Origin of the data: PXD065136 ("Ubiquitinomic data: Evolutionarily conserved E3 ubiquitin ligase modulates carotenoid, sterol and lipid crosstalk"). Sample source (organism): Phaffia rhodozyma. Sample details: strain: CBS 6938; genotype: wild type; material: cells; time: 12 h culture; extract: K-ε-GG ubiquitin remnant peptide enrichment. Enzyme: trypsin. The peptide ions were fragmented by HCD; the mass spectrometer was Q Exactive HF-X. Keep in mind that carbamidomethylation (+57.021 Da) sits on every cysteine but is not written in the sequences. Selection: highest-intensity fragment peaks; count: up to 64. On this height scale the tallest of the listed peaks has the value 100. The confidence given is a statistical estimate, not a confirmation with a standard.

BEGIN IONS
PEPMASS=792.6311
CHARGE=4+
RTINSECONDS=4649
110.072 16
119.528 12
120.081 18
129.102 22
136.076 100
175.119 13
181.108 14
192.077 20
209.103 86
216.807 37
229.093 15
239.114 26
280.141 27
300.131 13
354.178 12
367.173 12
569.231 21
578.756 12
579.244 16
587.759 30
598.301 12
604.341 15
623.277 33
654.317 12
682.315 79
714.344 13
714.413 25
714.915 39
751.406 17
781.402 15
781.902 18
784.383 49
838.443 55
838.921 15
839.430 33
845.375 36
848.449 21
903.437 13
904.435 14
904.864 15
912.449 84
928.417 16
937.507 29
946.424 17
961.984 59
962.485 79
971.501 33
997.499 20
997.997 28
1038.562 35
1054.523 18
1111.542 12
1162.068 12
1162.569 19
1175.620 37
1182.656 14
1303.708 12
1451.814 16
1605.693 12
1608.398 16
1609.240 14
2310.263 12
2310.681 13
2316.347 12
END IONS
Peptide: AHASSDLYTNNAVFDEEKHTVSFSTLQR, 99%
Mods: none | Chemical formula: C137H207N39O48 | Theoretical neutral mass: 3166.4956 Da | Explained intensity: 72% | From protein: UDP-glucuronate decarboxylase (A0A0F7SHV6) | Residues: 49-76 | Neutral mass: 3166.495 Da | Order not fixed by the main ion series: A1-H2, S5-D6, S24-Q27
Annotated peaks:
mz,ion
175.119,y1
604.341,y5
751.406,y6
838.443,y7
937.507,y8
1038.562,y9
1175.620,y10
1303.708,y11
781.402,y13++
838.921,y14++
912.449,y15++
961.984,y16++
997.499,y17++
1054.523,y18++
1111.542,y19++
1162.068,y20++
209.103,b2
280.141,b3
367.173,b4
569.231,b6
682.315,b7
845.375,b8
946.424,b9
587.759,b11++
623.277,b12++
903.437,y15-H2O++
928.417,b9-H2O
578.756,b11-H2O++
579.244,b11-NH3++
181.108,a2
654.317,a7
229.093,internal-NN
239.114,internal-HT
300.131,internal-NNA
110.072,immonium H
120.081,immonium F
136.076,immonium Y
781.902,y13++ 13C
962.485,y16++ 13C
997.997,y17++ 13C
1162.569,y20++ 13C